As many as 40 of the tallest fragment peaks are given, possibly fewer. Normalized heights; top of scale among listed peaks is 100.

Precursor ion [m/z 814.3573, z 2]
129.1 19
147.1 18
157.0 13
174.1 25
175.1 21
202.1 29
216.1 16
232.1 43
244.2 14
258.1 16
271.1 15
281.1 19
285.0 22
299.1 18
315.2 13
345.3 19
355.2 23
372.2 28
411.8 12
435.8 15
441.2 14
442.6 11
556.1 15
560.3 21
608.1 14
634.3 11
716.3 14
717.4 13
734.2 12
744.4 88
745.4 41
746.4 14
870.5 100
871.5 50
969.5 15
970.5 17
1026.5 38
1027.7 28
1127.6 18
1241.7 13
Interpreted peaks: [(174.1, "a2"), (175.1, "y1"), (202.1, "b2"), (232.1, "y2"), (271.1, "b3-H2O"), (345.3, "y3"), (435.8, "y9-H3PO4(2+)"), (560.3, "y5"), (717.4, "b8"), (744.4, "y7"), (745.4, "y7 M+1"), (870.5, "y9-H3PO4"), (871.5, "y9-H3PO4 M+1"), (969.5, "y10-H3PO4"), (970.5, "b11-H3PO4"), (1026.5, "y11-H3PO4"), (1027.7, "y11-H3PO4 M+1"), (1127.6, "y12-H3PO4"), (1241.7, "y13-H3PO4")]
Possible sequences: {"NSSNTGVGS[+79.9663]PSNTIGR": 0.99}
Protein: CLIP-associating protein 1 (Clasp1, Q80TV8) | Position in protein: 1080-1095

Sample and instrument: Sampled organism(s): Mus musculus. The measurements were made on Orbitrap Fusion Lumos. Fragment tolerance: 0.5 m/z.